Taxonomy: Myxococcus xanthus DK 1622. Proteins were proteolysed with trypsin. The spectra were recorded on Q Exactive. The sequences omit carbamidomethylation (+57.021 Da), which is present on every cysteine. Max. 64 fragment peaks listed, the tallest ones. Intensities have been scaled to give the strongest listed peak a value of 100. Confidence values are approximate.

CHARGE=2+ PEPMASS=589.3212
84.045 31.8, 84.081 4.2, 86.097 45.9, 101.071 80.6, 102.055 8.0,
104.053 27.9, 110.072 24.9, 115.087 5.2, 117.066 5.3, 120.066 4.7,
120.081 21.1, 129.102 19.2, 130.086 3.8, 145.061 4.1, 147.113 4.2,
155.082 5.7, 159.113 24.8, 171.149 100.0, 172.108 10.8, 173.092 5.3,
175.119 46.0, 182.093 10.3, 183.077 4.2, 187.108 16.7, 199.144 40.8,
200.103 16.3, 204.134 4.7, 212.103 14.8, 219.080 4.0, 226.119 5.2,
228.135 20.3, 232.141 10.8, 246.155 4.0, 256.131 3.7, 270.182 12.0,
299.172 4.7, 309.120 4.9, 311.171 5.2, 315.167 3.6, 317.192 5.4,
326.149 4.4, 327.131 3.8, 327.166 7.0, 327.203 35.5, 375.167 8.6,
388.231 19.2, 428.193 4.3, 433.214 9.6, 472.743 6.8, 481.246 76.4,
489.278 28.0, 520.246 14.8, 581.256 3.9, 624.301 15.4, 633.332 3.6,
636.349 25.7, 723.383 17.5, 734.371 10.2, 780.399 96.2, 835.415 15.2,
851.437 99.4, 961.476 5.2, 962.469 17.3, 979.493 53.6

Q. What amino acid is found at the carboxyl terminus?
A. R (arginine).

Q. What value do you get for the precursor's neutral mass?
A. The expression (m/z − 1.00728) × 2 evaluates to 1176.628 Da.

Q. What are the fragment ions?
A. y1 +R at 175.119 | y2 +A at 246.155 | y3 +A at 317.192 | y4 +A at 388.231 | y5 +T at 489.278 | y6 +F at 636.349 | y7 +S at 723.383 | y8 +G at 780.399 | y9 +A at 851.437 | y10 +Q at 979.493 | b2 +VV at 199.144 | b3 +Q at 327.203 | y10-H2O at 961.476 | y10-NH3 at 962.469 | y10-H2O^2+ at 481.246 | a2 at 171.149 | int(GS-CO) at 117.066 | int(GS) at 145.061 | int(TA-H2O) at 155.082 | int(QA-CO) at 172.108 | int(TA) at 173.092 | int(QA) at 200.103 | int(VQ) at 228.135 | int(VQA) at 299.172 | int(TAAA) at 315.167 | immonium Q-NH3 at 84.045 | immonium Q at 101.071 | immonium F at 120.081

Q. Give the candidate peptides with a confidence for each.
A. VVQAGSFTAAAR, probability 99%

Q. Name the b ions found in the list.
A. b2 and b3.

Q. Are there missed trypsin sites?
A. No site was missed.

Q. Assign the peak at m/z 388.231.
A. m/z 388.231: y4, the last 4 residues (AAAR), charge 1+.